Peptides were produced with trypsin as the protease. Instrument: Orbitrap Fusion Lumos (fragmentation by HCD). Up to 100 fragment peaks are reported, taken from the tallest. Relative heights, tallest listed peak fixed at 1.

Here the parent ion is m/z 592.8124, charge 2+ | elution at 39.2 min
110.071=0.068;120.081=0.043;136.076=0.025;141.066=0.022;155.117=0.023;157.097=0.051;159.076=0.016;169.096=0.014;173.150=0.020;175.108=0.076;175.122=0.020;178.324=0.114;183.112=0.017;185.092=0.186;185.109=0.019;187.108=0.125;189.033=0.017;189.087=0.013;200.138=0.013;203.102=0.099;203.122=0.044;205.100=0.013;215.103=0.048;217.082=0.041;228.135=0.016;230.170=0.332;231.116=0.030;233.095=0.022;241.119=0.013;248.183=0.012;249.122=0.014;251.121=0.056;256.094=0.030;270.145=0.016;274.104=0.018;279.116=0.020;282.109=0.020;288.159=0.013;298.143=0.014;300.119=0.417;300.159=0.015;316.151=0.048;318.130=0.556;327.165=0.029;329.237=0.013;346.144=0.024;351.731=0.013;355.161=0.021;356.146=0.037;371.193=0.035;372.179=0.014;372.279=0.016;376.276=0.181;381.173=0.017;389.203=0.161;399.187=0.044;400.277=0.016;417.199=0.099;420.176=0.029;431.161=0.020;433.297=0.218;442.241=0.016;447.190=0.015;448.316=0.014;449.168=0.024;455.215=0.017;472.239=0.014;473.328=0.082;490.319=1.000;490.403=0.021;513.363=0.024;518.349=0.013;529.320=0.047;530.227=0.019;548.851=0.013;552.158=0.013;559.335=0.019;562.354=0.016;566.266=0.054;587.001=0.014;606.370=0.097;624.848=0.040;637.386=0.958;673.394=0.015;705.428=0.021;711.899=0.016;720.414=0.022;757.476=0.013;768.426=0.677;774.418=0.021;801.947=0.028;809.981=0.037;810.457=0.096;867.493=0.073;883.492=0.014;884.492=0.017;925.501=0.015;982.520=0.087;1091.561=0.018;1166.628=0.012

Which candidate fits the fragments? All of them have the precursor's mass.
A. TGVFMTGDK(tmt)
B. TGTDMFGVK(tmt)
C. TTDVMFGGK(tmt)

TTDVMFGGK(tmt), candidate C. Series b and y, matched ions: 2 for A, 3 for B and 10 for C.

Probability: 99%
Annotation: 490.319 [y(3)] | 637.386 [y(4)] | 768.426 [y(5)] | 318.130 [b(3)] | 300.119 [b(3)-H2O] | 230.170 [tag ion] | 433.297 [y(2)] | 185.092 [b(2)-H2O] | 376.276 [y(1)] | 389.203 [a(4)] | 187.108 [internal-DV-CO] | 203.102 [b(2)] | 417.199 [b(4)] | 982.520 [y(7)] | 175.108 [a(2)] | 867.493 [y(6)] | 251.121 [internal-MF-CO] | 316.151 [internal-TDV] | 215.103 [internal-DV] | 399.187 [b(4)-H2O] | 203.122 [internal-VM-CO] | 120.081 [imm. F] | 217.082 [internal-TD] | 231.116 [internal-VM] | 346.144 [internal-DVM] | 279.116 [internal-MF] | 530.227 [b(5)-H2O] | 447.190 [internal-TDVM] | 189.087 [internal-TD-CO]